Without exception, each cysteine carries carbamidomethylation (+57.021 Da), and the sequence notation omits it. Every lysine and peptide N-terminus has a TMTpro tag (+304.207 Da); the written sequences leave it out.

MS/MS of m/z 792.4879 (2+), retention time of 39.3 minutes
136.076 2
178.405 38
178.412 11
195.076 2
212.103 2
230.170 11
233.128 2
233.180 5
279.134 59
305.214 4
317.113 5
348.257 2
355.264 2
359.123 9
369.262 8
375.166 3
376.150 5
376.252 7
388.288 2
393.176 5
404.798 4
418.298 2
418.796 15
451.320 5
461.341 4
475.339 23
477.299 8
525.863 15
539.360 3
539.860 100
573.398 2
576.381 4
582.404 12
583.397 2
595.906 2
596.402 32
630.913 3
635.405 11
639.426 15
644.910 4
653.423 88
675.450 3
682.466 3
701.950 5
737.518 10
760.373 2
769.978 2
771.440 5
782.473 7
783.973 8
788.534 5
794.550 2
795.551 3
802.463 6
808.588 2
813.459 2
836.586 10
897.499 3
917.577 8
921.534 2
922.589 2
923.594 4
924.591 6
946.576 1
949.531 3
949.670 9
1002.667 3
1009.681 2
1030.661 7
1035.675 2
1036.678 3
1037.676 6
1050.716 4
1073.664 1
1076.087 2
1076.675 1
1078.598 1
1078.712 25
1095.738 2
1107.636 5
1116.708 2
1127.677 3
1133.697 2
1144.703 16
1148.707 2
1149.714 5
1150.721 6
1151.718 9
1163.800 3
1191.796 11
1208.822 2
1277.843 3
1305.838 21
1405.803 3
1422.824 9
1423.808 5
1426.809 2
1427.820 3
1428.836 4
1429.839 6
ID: KVIEINPY
Estimated confidence: 0.99
Mods: only the fixed ones
Theoretical neutral mass: 1582.9580 Da
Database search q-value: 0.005
Precursor neutral mass: 1582.961 Da
Specificity: one end was not made by the enzyme
Interpreted peaks: 279.134 y2, 393.176 y3, 737.518 b1, 836.586 b2, 949.670 b3, 1078.712 b4, 539.860 b4²⁺, 1191.796 b5, 596.402 b5²⁺, 1305.838 b6, 653.423 b6²⁺, 701.950 b7²⁺, 375.166 y3-H2O, 376.150 y3-NH3, 644.910 b6-NH3²⁺, 808.588 a2, 1050.716 a4, 1163.800 a5, 1277.843 a6, 783.973 precursor-NH3²⁺, 212.103 internal NP, 136.076 imm. Y, 305.214 whole tag

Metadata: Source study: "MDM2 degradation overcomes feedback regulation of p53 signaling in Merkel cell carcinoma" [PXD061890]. Species sampled: Homo sapiens. Digestion enzyme: trypsin. Run on Orbitrap Fusion Lumos, fragmented with HCD.